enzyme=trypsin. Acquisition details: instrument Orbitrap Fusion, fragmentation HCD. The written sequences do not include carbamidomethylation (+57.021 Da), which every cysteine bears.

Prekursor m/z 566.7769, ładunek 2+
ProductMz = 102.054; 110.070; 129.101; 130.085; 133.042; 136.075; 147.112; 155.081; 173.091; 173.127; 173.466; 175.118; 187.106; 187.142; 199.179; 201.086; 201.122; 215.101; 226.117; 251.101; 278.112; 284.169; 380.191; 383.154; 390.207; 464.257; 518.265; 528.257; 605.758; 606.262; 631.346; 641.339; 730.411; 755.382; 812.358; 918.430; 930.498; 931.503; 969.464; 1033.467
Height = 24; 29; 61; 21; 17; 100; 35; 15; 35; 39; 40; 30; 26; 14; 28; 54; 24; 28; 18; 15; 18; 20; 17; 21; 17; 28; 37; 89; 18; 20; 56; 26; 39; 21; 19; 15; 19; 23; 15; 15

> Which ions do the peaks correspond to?
y1 +K (147.112) | y2 +H (284.169) | y4 +PM[+15.9949] (528.257) | y5 +L (641.339) | y6 +N (755.382) | y8 +DY (1033.467) | b2 +VD (215.101) | y1-H2O (129.101) | y1-NH3 (130.085) | y4-CH4SO (464.257) | a2 (187.106) | H immonium (110.070) | Y immonium (136.075)

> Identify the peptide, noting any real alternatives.
VDYNLPM[+15.9949]HK - near certain, 99%

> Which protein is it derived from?
Lactase-like protein (H4Q32_013815, A0ABQ8LT28), residues 844 to 852; it is shared, with other genes numbering 1.